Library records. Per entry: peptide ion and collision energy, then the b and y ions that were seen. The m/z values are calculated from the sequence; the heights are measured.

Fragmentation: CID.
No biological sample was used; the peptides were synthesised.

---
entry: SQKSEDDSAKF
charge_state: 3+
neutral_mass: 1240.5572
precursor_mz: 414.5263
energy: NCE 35
x: [166.086, 216.098, 226.629, 280.637, 284.142, 294.181, 338.151, 341.656, 344.193, 365.218, 395.664, 406.177, 431.225, 439.180, 449.693, 452.250, 513.741, 538.746, 560.267, 567.277, 577.770, 675.294, 682.304, 790.321, 948.391]
rel_int: [149, 268, 60, 60, 75, 75, 224, 75, 30, 268, 522, 89, 45, 45, 30, 388, 999, 104, 89, 209, 89, 45, 75, 30, 45]
ion: ["y1", "b2", "y4²⁺", "b5²⁺", "y5²⁺", "y2", "b6²⁺", "y6²⁺", "b3", "y3", "b7²⁺", "y7²⁺", "b4", "b8²⁺", "y8²⁺", "y4", "y9²⁺", "b10²⁺", "b5", "y5", "y10²⁺", "b6", "y6", "b7", "b9"]

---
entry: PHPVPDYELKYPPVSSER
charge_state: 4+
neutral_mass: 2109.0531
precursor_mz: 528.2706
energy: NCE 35
x: [175.119, 235.119, 239.616, 304.162, 322.164, 337.677, 386.203, 391.194, 392.552, 403.695, 431.240, 435.566, 447.228, 467.735, 468.217, 478.226, 479.578, 489.921, 511.929, 544.952, 560.614, 573.963, 577.294, 588.806, 602.974, 625.988, 643.320, 645.988, 652.846, 670.338, 671.674, 674.347, 718.864, 734.378, 771.400, 806.383, 816.925, 840.417]
rel_int: [10, 80, 100, 30, 20, 20, 90, 100, 30, 40, 70, 20, 10, 20, 160, 839, 999, 110, 559, 210, 150, 130, 90, 180, 30, 170, 110, 40, 90, 589, 120, 70, 430, 40, 10, 20, 270, 30]
ion: ["y1", "b2", "y4²⁺", "y2", "b6²⁺", "y6²⁺", "y7²⁺", "y3", "y10³⁺", "b7²⁺", "b4", "y11³⁺", "b11³⁺", "y8²⁺", "b8²⁺", "y4", "b12³⁺", "y12³⁺", "b13³⁺", "b14³⁺", "y14³⁺", "b15³⁺", "y5", "b10²⁺", "b16³⁺", "y16³⁺", "b6", "b17³⁺", "y11²⁺", "b11²⁺", "y17³⁺", "y6", "b12²⁺", "y12²⁺", "y7", "b7", "b14²⁺", "y14²⁺"]

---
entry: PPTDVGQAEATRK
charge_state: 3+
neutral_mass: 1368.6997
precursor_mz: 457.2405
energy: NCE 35
x: [147.113, 195.113, 238.153, 296.160, 303.214, 338.193, 402.222, 404.262, 411.187, 430.733, 475.299, 480.267, 510.256, 537.781, 567.277, 588.304, 604.341, 612.304, 636.831, 675.378, 695.336, 766.373, 860.458, 895.416]
rel_int: [10, 10, 70, 10, 60, 160, 30, 140, 170, 70, 400, 130, 170, 60, 110, 200, 280, 130, 999, 200, 230, 110, 20, 40]
ion: ["y1", "b2", "y4²⁺", "b3", "y2", "y6²⁺", "y7²⁺", "y3", "b4", "y8²⁺", "y4", "y9²⁺", "b5", "y10²⁺", "b6", "y11²⁺", "y5", "b12²⁺", "y12²⁺", "y6", "b7", "b8", "y8", "b9"]

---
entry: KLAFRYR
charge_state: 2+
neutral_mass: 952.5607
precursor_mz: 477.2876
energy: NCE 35
x: [175.119, 242.186, 308.700, 313.223, 321.180, 338.182, 356.698, 390.232, 413.240, 460.292, 494.283, 616.393, 641.352, 712.389, 779.456, 825.473]
rel_int: [329, 190, 13, 76, 114, 278, 379, 76, 986, 999, 76, 228, 215, 645, 329, 228]
ion: ["y1", "b2", "b5²⁺", "b3", "y4²⁺", "y2", "y5²⁺", "b6²⁺", "y6²⁺", "b4", "y3", "b5", "y4", "y5", "b6", "y6"]

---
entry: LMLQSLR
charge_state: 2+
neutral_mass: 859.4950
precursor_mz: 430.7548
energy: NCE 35
x: [175.119, 245.132, 288.203, 308.692, 358.216, 374.213, 375.235, 486.274, 503.294, 616.378, 747.418]
rel_int: [30, 340, 20, 80, 70, 80, 90, 50, 140, 999, 70]
ion: ["y1", "b2", "y2", "y5²⁺", "b3", "y6²⁺", "y3", "b4", "y4", "y5", "y6"]

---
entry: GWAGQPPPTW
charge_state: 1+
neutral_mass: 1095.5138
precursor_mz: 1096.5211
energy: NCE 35
x: [403.198, 500.250, 597.303, 853.420, 892.431]
rel_int: [40, 160, 999, 10, 60]
ion: ["y3", "y4", "y5", "y8", "b9"]

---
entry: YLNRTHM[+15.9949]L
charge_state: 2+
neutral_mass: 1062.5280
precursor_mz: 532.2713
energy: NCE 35
x: [277.155, 279.137, 393.206, 394.198, 416.196, 450.740, 466.724, 517.244, 547.299, 648.346, 673.345, 785.405, 787.388, 900.472]
rel_int: [60, 170, 150, 110, 80, 90, 999, 60, 80, 90, 30, 410, 250, 20]
ion: ["b2", "y2", "b6²⁺", "y6²⁺", "y3", "y7²⁺", "b7²⁺", "y4", "b4", "b5", "y5", "b6", "y6", "y7"]

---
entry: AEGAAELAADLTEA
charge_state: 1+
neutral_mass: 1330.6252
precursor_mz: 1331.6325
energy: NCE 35
x: [642.309, 690.330, 713.346, 784.384, 803.415, 899.411, 932.457, 1003.494, 1012.495, 1113.542, 1131.553, 1242.585, 1260.595]
rel_int: [80, 30, 180, 150, 40, 310, 30, 20, 440, 460, 40, 999, 50]
ion: ["b7", "y7", "b8", "b9", "y8", "b10", "y9", "y10", "b11", "b12", "y12", "b13", "y13"]

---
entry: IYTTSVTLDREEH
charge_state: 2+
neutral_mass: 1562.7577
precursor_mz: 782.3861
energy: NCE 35
x: [277.155, 285.119, 378.202, 414.162, 499.749, 543.265, 566.282, 570.263, 575.809, 593.789, 640.330, 644.312, 665.350, 685.290, 704.851, 725.844, 766.398, 798.374, 879.482, 899.422, 994.509, 998.490, 1085.522, 1150.610, 1186.570, 1279.653, 1287.618, 1408.695]
rel_int: [50, 40, 50, 20, 20, 80, 30, 460, 10, 160, 10, 519, 40, 320, 70, 330, 60, 260, 20, 999, 70, 350, 280, 90, 180, 280, 210, 709]
ion: ["b2", "y2", "b3", "y3", "y8²⁺", "y9²⁺", "b5", "y4", "b10²⁺", "y10²⁺", "b11²⁺", "y11²⁺", "b6", "y5", "b12²⁺", "y12²⁺", "b7", "y6", "b8", "y7", "b9", "y8", "y9", "b10", "y10", "b11", "y11", "b12"]